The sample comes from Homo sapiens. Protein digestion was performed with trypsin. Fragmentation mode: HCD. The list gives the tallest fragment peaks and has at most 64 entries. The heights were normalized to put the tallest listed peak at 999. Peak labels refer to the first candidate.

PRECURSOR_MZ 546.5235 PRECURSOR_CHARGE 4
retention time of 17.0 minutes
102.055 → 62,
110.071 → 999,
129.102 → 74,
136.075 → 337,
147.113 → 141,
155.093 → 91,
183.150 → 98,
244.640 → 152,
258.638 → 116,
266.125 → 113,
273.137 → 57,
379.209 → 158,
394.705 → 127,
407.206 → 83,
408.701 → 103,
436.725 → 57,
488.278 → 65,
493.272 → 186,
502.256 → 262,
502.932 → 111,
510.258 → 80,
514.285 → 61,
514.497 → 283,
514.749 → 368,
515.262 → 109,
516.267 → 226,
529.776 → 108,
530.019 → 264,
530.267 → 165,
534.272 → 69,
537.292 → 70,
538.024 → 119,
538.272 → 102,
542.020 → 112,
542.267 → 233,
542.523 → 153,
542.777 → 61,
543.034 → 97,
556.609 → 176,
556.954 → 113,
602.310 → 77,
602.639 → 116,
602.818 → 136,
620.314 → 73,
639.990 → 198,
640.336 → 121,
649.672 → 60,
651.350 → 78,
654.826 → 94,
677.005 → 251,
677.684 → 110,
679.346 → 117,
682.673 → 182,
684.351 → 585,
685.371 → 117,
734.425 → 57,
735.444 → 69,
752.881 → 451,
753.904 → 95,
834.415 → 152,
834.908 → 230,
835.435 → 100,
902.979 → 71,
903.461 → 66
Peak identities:
m/z 147.113: y1
m/z 602.818: y9 2+
m/z 684.351: y10 2+
m/z 752.881: y11 2+
m/z 502.256: y11 3+
m/z 834.415: y12 2+
m/z 556.609: y12 3+
m/z 639.990: y14 3+
m/z 682.673: y15 3+
m/z 266.125: b2
m/z 379.209: b3
m/z 516.267: b4
m/z 258.638: b4 2+
m/z 408.701: b6 2+
m/z 129.102: y1-H2O
m/z 542.020: p-H2O 4+
m/z 542.267: p-NH3 4+
m/z 102.055: immonium E
m/z 110.071: immonium H
m/z 136.075: immonium Y
Best hit: HQIHYHYGRFQEFHRK
Estimated confidence: confident
Theoretical neutral mass: 2182.0722 Da
Bonds covered: 8 of 15
Protein's organism: Homo sapiens
Observed mass: 2182.065 Da